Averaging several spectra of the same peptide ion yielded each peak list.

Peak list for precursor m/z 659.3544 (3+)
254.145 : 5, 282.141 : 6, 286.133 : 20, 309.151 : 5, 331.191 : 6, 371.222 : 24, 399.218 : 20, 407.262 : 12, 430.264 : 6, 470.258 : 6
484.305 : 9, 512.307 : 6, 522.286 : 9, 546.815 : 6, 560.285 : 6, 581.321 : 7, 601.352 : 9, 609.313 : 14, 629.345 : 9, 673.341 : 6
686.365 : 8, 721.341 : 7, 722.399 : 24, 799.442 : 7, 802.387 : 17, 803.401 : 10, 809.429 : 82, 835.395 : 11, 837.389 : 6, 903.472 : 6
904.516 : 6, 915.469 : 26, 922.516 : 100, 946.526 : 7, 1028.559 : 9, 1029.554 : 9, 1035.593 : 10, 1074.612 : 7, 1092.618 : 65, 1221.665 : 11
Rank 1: GFINAGFAGIILEDQVSPK
Estimated probability: 0.90
Elemental formula: C91H142N22O27
Intensity explained: 17%
Bonds covered: 8 of 18
Assigned peaks: 331.191 (y3) | 430.264 (y4) | 560.285 (b6) | 673.341 (y6) | 802.387 (y7) | 803.401 (y7 13C) | 835.395 (b9) | 915.469 (y8) | 1028.559 (y9) | 1029.554 (y9 13C)

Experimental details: The sample was taken from Zea mays. MS/MS fragmentation: CID.